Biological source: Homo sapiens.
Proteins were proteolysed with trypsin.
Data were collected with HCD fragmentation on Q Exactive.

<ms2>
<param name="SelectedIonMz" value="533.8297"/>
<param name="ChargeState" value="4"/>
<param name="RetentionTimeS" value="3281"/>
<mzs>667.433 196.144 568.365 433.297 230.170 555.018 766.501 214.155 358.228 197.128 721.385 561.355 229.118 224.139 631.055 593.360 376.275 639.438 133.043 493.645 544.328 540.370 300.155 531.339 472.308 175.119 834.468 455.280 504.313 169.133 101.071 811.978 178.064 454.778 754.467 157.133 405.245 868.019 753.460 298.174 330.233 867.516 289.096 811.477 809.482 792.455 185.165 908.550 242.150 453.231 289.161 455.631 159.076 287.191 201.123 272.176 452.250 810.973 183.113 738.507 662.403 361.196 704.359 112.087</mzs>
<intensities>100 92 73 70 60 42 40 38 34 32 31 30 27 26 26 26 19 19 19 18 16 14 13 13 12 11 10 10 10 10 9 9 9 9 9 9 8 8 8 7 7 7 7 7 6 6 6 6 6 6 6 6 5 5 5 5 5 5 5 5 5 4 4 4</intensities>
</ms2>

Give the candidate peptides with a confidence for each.
QIIDAINK(+229.16)VVYK(+229.16)GGR
Estimated confidence: 0.99
Competing matches: none found

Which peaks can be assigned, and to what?
a1: 101.071
imm. R-NH3: 112.087
y1: 175.119
a2: 214.155
b2-H2O: 224.139
whole tag: 230.170
b2: 242.150
y3: 289.161
internal IDA: 300.155
y5²⁺: 405.245
b4-H2O: 452.250
b4-NH3: 453.231
y6²⁺: 454.778
y6²⁺ 13C: 455.280
y8³⁺: 455.631
internal K(+229.16)GG: 472.308
y9³⁺: 493.645
y7²⁺: 504.313
y10³⁺: 531.339
y11³⁺: 555.018
y12³⁺: 593.360
y13³⁺: 631.055
y5-NH3: 792.455
y5: 809.482
y6: 908.550

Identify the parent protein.
Collagen alpha-3(VI) chain (COL6A3, P12111), residues 1701 to 1715.

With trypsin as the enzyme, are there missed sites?
Missed cleavages: 2; C-terminal to K8 and K12.

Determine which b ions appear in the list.
b2.